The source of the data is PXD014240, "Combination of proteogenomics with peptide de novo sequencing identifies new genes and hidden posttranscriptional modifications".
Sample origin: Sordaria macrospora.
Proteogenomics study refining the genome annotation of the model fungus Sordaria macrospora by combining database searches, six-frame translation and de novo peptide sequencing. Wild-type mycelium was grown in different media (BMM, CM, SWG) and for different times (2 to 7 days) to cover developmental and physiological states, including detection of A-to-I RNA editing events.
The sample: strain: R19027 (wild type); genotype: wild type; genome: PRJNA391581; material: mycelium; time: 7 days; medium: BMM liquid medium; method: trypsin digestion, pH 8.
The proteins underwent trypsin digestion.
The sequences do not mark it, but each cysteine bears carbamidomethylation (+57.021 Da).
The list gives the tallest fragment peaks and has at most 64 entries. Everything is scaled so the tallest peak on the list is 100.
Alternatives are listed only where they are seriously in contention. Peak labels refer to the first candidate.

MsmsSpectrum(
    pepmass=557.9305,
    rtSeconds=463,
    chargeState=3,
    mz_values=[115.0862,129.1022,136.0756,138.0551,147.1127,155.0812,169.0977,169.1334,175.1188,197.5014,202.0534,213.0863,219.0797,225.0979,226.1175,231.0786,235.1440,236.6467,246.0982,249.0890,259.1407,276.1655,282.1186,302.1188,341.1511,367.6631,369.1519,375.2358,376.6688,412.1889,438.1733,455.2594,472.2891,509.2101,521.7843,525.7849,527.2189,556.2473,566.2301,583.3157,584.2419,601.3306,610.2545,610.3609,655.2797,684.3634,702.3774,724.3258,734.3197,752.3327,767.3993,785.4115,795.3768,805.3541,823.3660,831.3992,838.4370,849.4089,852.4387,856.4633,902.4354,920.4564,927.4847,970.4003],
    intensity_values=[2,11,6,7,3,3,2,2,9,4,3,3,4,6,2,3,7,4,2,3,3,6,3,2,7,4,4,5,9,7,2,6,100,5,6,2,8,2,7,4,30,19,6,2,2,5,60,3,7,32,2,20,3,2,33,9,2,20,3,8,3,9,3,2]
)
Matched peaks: 155.0812 = internal-GP; 169.0977 = internal-PA; 175.1188 = y1; 219.0797 = internal-AM[+15.9949]; 225.0979 = internal-SH; 226.1175 = internal-AGP; 231.0786 = internal-M[+15.9949]T-H2O; 236.6467 = y4++; 249.0890 = internal-M[+15.9949]T; 259.1407 = y2-NH3; 276.1655 = y2; 282.1186 = b3; 341.1511 = b8++; 367.6631 = b9-H2O++; 369.1519 = b4; 375.2358 = y3; 376.6688 = b9++; 412.1889 = b10++; 438.1733 = b5-H2O; 455.2594 = y4-NH3; 472.2891 = y4; 509.2101 = b6-H2O; 527.2189 = b6; 556.2473 = a7; 566.2301 = b7-H2O; 583.3157 = y5-H2O; 584.2419 = b7; 601.3306 = y5; 684.3634 = y6-H2O; 702.3774 = y6; 734.3197 = b9-H2O; 752.3327 = b9; 785.4115 = y7-CH4SO; 795.3768 = a10; 805.3541 = b10-H2O; 823.3660 = b10; 831.3992 = y7-H2O; 849.4089 = y7; 902.4354 = y8-H2O; 920.4564 = y8; 927.4847 = y9-CH4SO; 970.4003 = b11
Proposed peptide: GSHSSAGPAAM[+15.9949]TEPVTR
ID confidence: firm
Modified residues: oxidation on M11 | Chemical formula: C67H110N22O26S | Intensity explained: 85% | Bonds covered: 13 of 16 | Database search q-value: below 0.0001 | From protein: Uncharacterized protein (SMACR_06091, A0A8S8ZSS7) | Protein positions: 495-511 | Protein's organism: Sordaria macrospora | Neutral mass: 1670.770 Da | Residues whose order the peaks leave open: G1-H3, S5-A6